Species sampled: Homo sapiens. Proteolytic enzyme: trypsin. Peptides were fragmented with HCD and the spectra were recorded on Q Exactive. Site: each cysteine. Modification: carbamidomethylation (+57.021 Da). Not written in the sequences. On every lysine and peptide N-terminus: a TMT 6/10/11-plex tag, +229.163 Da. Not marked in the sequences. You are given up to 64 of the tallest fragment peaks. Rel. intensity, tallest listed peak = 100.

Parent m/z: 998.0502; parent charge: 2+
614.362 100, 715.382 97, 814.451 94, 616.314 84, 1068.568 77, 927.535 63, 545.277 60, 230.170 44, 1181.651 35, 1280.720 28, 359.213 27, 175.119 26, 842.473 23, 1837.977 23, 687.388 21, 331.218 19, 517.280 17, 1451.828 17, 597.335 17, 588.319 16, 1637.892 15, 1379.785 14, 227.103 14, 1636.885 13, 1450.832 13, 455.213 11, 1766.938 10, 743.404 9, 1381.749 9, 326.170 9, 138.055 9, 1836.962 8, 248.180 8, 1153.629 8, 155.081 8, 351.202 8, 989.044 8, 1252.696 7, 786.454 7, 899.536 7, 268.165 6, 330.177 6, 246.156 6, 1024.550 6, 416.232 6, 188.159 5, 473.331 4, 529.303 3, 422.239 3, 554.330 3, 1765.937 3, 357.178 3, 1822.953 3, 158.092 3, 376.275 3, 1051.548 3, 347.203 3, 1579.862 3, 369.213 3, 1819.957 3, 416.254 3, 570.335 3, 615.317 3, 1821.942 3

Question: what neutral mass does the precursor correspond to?
With 1.00728 as the proton mass, (m/z − 1.00728) × 2 = 1994.086 Da.

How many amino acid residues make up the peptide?
Peptide length = 17 residues.

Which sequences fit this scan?
EGEAVVLPEVEPGLTAR, 0.99

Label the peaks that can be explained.
155.081 -> internal PG | 158.092 -> y1-NH3 | 175.119 -> y1 | 227.103 -> internal PE | 230.170 -> whole tag | 246.156 -> y2 | 268.165 -> internal PGL | 326.170 -> internal PEV | 330.177 -> y3-NH3 | 331.218 -> a1 | 347.203 -> y3 | 357.178 -> internal GEAV | 359.213 -> b1 | 369.213 -> internal PGLT | 416.232 -> b2 | 455.213 -> internal PEVE | 517.280 -> a3 | 545.277 -> b3 | 588.319 -> a4 | 597.335 -> y6-NH3 | 614.362 -> y6 | 616.314 -> b4 | 687.388 -> a5 | 715.382 -> b5 | 743.404 -> y7 | 786.454 -> a6 | 814.451 -> b6 | 842.473 -> y8 | 899.536 -> a7 | 927.535 -> b7 | 989.044 -> precursor-H2O^2+ | 1051.548 -> y10-NH3 | 1068.568 -> y10 | 1153.629 -> b9 | 1181.651 -> y11 | 1252.696 -> b10 | 1280.720 -> y12 | 1379.785 -> y13 | 1381.749 -> b11 | 1450.832 -> y14 | 1451.828 -> y14 M+1 | 1579.862 -> y15 | 1636.885 -> y16 | 1637.892 -> y16 M+1

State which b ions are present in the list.
b1, b2, b3, b4, b5, b6, b7, b9, b10 and b11.

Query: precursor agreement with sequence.
Referenced to the computed m/z of 998.0516, the error is -1.4 ppm.

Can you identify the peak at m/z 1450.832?
What appears at m/z 1450.832 is y14, namely the last 14 residues (AVVLPEVEPGLTAR), charge 1+.